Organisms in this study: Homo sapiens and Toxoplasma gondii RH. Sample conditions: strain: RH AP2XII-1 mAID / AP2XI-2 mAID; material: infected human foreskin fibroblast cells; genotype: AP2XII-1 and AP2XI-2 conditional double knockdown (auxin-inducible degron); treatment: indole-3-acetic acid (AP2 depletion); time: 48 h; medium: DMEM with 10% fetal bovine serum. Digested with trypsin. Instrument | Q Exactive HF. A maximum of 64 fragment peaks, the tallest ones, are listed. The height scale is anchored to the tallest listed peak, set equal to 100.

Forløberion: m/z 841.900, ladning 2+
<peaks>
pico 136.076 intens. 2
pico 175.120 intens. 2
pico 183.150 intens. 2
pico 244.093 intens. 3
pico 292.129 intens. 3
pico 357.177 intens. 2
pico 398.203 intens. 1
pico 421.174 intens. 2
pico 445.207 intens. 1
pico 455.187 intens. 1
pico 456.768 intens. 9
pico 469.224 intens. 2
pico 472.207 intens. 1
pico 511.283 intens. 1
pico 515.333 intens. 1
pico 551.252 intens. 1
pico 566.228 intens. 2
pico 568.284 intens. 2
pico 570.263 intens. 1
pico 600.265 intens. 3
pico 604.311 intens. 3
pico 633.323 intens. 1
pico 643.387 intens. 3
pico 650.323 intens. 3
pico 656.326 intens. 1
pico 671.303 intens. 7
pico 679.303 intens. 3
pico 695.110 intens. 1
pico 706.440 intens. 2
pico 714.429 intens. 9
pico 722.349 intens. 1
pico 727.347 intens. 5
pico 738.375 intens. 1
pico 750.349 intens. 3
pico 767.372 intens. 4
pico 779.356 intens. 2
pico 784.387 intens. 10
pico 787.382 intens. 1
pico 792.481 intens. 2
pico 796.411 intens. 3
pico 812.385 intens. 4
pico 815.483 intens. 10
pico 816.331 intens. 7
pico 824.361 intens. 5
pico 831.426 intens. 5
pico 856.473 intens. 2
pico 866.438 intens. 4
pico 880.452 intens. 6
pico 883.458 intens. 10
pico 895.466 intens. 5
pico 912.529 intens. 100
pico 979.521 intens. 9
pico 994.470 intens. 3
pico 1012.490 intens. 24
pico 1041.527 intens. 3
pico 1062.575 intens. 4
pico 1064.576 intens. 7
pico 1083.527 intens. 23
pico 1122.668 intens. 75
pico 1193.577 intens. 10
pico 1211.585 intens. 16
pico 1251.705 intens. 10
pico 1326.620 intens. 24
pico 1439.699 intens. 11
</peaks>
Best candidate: DQLDQAEVLAMYMR
Estimated confidence: firm
Close rivals: none
Modifications: none; Calculated monoisotopic mass: 1681.7804 Da; Measured neutral mass: 1681.785 Da
Assignments: imm. Y 136.076, y1 175.120, b2 244.093, b3 357.177, y3 469.224, b4 472.207, b5 600.265, b6 671.303, y6-NH3 767.372, y6 784.387, y7-NH3 866.438, y7 883.458, b9-H2O 994.470, b9 1012.490, b10 1083.527, y10-H2O 1193.577, y10 1211.585, y11 1326.620, y12 1439.699
Looks chimeric with: LAQQYYLVYQEPIPTAQLVQR/3 at m/z 841.12, with y4 515.333, b5 604.311, y5 643.387, y6 714.429, b7 880.452, y8 912.529, b8 979.521, y10 1122.668, y11 1251.705